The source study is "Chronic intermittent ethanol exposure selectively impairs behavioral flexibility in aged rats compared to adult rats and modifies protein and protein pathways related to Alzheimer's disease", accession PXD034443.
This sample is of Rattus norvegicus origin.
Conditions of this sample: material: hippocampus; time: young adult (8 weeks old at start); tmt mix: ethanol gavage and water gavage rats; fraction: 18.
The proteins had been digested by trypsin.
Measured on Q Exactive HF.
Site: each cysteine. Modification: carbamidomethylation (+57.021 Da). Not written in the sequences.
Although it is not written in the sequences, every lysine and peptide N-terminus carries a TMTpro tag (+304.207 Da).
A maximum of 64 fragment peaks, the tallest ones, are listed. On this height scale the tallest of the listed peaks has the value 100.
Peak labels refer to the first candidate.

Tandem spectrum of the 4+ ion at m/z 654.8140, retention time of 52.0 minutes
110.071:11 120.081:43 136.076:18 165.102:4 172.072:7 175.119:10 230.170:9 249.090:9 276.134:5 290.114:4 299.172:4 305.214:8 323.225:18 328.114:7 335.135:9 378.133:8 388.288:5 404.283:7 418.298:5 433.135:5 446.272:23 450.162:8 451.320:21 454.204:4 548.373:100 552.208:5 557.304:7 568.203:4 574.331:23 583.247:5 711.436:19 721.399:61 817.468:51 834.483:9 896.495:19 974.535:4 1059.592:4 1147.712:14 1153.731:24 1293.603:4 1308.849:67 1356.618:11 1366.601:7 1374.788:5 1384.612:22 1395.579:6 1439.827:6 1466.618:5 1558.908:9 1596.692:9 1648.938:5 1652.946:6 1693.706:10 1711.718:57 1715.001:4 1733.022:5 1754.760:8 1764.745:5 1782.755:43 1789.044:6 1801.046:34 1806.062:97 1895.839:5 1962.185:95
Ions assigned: 721.40 = y6, 1711.72 = b13, 120.08 = imm(F), 1782.76 = b14, 446.27 = y4, 574.33 = y5, 1384.61 = b10, 136.08 = imm(Y), 110.07 = imm(H), 1356.62 = a10, 1693.71 = b13-H2O, 175.12 = y1, 1596.69 = b12, 834.48 = y7, 305.21 = tag ion, 1754.76 = a14, 1366.60 = b10-H2O, 328.11 = internal-PDD, 557.30 = y5-NH3, 1764.75 = b14-H2O, 1895.84 = b15
Proposed peptides:
#1 SGTAHEYSSCPDDAIFQSLAR (confidence 0.90)
Modifications: only the fixed ones; Molecular formula: C105[13C]7H171N29[15N]2O39S; Explained intensity: 35%; Cleavages seen: 8 of 20; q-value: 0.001; Order not fixed by the main ion series: S1-C10, P11-D12, S18-A20